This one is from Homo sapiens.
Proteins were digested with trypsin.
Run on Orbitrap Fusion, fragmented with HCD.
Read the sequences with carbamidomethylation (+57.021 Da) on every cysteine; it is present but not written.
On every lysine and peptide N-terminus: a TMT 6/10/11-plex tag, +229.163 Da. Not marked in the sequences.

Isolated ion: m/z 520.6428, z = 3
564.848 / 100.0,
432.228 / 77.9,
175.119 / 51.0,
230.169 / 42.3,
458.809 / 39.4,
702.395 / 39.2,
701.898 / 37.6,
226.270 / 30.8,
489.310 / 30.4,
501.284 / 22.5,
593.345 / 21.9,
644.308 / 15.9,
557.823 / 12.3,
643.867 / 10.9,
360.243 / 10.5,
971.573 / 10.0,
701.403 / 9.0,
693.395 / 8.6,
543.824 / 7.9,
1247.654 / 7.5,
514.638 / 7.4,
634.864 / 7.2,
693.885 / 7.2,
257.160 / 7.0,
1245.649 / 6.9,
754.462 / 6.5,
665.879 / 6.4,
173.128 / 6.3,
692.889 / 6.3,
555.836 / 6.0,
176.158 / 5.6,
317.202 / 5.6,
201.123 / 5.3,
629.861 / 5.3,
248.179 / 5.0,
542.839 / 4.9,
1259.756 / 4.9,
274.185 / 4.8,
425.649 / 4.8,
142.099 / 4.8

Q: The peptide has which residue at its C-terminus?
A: R, arginine.

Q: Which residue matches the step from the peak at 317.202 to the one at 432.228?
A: Spacing 115.026 -> aspartate (D), residue mass 115.027.

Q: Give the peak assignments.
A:
* 173.128 = internal-TV-CO
* 175.119 = y1
* 201.123 = internal-TV
* 230.169 = intact tag
* 257.160 = y2-NH3
* 274.185 = y2
* 317.202 = b1
* 432.228 = b2
* 458.809 = y6 2+
* 501.284 = b5 2+
* 514.638 = precursor-H2O 3+
* 555.836 = y8-H2O 2+
* 557.823 = b6 2+
* 564.848 = y8 2+
* 593.345 = b7 2+
* 634.864 = b8-H2O 2+
* 643.867 = b8 2+
* 644.308 = b4
* 693.395 = b9 2+
* 754.462 = internal-PDKLA

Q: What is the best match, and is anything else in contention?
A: SDPDKLATVR
Estimated confidence: 99%

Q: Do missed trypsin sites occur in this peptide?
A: Cleavage was missed after K5, for a total of 1.